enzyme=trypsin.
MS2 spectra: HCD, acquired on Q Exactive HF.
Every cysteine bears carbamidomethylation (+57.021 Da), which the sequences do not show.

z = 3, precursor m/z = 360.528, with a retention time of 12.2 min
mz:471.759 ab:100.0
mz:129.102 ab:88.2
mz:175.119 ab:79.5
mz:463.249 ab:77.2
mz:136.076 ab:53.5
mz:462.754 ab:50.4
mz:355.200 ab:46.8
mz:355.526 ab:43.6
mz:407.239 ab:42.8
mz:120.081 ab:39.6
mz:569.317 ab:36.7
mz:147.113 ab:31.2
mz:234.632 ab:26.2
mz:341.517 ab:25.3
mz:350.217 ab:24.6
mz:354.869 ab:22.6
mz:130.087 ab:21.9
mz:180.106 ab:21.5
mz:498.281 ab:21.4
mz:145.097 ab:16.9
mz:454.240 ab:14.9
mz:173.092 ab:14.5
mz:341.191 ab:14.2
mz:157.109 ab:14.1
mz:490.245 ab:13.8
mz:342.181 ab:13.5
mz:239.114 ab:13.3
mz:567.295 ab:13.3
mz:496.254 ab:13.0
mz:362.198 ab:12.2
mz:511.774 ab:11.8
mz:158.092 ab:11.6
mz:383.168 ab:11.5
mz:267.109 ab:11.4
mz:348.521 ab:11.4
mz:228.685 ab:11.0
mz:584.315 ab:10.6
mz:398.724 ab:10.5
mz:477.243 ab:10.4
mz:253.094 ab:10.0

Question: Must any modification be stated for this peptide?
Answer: No, nothing to report.

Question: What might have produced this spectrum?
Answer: HENIARPSR
Estimated probability: 0.99
Also possible: none found

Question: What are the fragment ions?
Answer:
471.759  y8++
175.119  y1
463.249  y8-NH3++
462.754  y8-H2O++
407.239  y7++
569.317  y5-NH3
350.217  y6++
180.106  y3++
498.281  y4-NH3
341.191  y3-H2O
157.109  y1-H2O
342.181  y3-NH3
239.114  a2
158.092  y1-NH3
267.109  b2
398.724  y7-NH3++

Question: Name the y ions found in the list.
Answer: y1, y3, y6, y7 and y8.

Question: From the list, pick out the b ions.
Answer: b2.

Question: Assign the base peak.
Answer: Ion y8++ is the peak at m/z 471.759: the last 8 residues (ENIARPSR), charge 2+.

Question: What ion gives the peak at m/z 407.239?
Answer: Assignment for m/z 407.239: y7++, i.e. the last 7 residues (NIARPSR), charge 2+.